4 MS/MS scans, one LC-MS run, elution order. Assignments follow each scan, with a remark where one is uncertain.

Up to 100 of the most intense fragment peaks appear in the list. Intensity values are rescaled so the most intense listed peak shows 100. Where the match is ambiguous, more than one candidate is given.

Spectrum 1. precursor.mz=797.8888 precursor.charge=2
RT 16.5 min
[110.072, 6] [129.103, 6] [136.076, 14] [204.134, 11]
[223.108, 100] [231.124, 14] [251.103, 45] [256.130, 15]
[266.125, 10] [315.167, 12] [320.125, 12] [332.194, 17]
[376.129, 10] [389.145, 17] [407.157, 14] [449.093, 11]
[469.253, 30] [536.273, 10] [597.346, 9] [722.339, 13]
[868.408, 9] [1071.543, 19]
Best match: SYSSVSC(cam)QVKHQGK
Confidence in the match: 90%
Other candidates: none close
Cleavages seen: 6 of 13
Identified fragments: 204.13 -> y2, 332.19 -> y3, 469.25 -> y4, 597.35 -> y5, 1071.54 -> y9, 536.27 -> y9^2, 251.10 -> b2, 129.10 -> y1-H2O, 315.17 -> y3-NH3, 320.13 -> b3-H2O, 407.16 -> b4-H2O, 223.11 -> a2, 266.13 -> internal HQ, 376.13 -> internal SC(cam)Q, 110.07 -> imm. H, 136.08 -> imm. Y

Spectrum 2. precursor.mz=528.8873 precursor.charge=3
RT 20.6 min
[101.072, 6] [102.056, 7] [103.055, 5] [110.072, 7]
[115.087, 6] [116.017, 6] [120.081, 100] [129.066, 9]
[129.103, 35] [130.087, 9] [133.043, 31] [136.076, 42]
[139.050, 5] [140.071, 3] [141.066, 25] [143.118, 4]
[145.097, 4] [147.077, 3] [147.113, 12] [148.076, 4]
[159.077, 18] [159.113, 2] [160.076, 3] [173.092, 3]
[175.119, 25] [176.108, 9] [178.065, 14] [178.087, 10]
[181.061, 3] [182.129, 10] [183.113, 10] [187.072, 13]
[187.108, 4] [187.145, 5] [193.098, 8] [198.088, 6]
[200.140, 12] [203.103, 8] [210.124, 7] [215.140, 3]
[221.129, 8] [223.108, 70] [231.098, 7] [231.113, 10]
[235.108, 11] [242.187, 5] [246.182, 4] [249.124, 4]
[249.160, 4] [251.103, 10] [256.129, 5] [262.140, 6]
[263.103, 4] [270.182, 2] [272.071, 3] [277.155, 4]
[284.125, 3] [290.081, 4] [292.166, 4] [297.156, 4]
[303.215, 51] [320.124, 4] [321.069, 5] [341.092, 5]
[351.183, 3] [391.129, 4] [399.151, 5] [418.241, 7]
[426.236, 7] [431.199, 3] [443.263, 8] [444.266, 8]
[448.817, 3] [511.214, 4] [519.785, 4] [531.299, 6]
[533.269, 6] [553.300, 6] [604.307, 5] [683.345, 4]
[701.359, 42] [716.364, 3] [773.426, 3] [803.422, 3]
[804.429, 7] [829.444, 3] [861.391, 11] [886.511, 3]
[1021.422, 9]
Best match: no peptide assigned

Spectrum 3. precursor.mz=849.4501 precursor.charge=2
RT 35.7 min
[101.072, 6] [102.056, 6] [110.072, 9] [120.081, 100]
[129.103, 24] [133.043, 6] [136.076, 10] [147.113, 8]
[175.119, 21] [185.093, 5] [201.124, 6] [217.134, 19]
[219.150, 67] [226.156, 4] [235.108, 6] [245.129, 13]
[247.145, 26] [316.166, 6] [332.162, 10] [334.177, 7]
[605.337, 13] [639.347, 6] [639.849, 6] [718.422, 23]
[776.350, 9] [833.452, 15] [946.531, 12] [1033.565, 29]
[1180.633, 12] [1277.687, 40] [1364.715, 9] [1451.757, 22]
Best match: FVSSPFSLDLSNTKR
Confidence in the match: 99%
Other candidates: none close
Cleavages seen: 10 of 14; Protein match: C4a anaphylatoxin (LOC100059239, A0A9L0R7H5)
Identified fragments: 175.12 -> y1, 605.34 -> y5, 718.42 -> y6, 833.45 -> y7, 946.53 -> y8, 1033.57 -> y9, 1180.63 -> y10, 1277.69 -> y11, 639.35 -> y11^2, 1364.72 -> y12, 1451.76 -> y13, 247.15 -> b2, 334.18 -> b3, 316.17 -> b3-H2O, 219.15 -> a2, 185.09 -> internal SP, 201.12 -> internal SL, 217.13 -> internal PF-CO, 235.11 -> internal FS, 245.13 -> internal PF, 332.16 -> internal SPF, 120.08 -> imm. F, 639.85 -> y11^2 M+1

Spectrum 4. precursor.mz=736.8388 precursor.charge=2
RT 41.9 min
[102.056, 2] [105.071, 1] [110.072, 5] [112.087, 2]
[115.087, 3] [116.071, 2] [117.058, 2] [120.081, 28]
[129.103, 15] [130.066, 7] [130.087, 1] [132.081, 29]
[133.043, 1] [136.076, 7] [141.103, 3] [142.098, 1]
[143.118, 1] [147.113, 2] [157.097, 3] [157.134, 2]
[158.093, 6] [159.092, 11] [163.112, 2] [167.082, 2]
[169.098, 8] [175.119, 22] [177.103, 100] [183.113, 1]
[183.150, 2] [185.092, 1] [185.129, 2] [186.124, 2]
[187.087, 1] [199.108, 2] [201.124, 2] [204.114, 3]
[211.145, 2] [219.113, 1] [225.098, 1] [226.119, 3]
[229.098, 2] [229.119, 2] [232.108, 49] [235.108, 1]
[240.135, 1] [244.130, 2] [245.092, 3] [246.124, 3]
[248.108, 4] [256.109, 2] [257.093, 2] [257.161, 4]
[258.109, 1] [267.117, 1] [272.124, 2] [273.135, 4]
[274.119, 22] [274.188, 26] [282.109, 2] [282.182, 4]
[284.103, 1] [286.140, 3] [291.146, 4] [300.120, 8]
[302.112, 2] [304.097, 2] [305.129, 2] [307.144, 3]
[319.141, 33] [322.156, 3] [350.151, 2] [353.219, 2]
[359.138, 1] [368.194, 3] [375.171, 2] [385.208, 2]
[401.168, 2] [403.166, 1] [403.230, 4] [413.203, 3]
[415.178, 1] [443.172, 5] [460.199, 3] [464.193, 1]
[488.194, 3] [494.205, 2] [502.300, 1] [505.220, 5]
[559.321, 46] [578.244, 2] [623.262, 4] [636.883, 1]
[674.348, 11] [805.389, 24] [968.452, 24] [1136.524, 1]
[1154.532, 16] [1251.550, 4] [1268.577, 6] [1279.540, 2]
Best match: unidentified

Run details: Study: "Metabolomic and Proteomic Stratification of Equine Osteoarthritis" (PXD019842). Source organism: Equus caballus. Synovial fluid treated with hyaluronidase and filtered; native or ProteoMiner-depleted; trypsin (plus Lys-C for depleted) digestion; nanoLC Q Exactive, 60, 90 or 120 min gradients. Peptides were generated by digestion with trypsin. Instrument: Q Exactive.